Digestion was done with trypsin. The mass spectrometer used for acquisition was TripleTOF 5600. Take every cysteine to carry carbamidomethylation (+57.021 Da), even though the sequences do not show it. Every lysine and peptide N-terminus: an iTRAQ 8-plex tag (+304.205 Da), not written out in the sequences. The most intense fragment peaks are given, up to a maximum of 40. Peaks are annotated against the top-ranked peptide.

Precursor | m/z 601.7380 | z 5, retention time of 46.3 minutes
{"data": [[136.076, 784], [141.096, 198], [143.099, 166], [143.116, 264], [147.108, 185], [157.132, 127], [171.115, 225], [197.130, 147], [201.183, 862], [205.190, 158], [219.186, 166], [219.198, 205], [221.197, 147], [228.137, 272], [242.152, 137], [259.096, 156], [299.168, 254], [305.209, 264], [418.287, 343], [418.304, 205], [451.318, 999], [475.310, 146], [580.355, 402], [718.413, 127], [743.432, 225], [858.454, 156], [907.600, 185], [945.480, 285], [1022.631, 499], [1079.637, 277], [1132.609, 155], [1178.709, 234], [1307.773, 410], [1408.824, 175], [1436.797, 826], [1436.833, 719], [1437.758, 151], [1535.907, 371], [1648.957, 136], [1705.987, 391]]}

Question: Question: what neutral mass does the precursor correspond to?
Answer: With 1.00728 as the proton mass, (m/z − 1.00728) × 5 = 3003.654 Da.

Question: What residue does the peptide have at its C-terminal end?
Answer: Lysine [K].

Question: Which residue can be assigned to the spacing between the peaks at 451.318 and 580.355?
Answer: Gap of 129.037 observed, consistent with residue mass 129.043 for glutamate (E).

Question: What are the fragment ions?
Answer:
mz,ion
451.318,y1
580.355,y2
743.432,y3
858.454,y4
945.480,y5
418.304,b1
475.310,b2
1022.631,b4
1307.773,b7
1436.833,b8
1535.907,b9
1648.957,b10
1705.987,b11
1408.824,a8
299.168,internal GLGA
136.076,imm(Y)
305.209,whole tag

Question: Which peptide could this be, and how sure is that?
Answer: LGKN(+0.98)GVEEVLGLGALSDYEK (high, 95%)

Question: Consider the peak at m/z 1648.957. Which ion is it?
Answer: The identity of the m/z 1648.957 peak is b10: the first 10 residues (LGKNGVEEVL), charge 1+.

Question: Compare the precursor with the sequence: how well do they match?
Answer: Taking 601.7452 as the calculated m/z, the error equals -12.0 ppm.

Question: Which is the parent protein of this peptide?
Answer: Malate dehydrogenase (Ahy_B03g066347, A0A445A3S6), residues 303 to 322; it is shared, with other genes numbering 1.

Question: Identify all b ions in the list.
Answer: b1, b2, b4, b7, b8, b9, b10 and b11.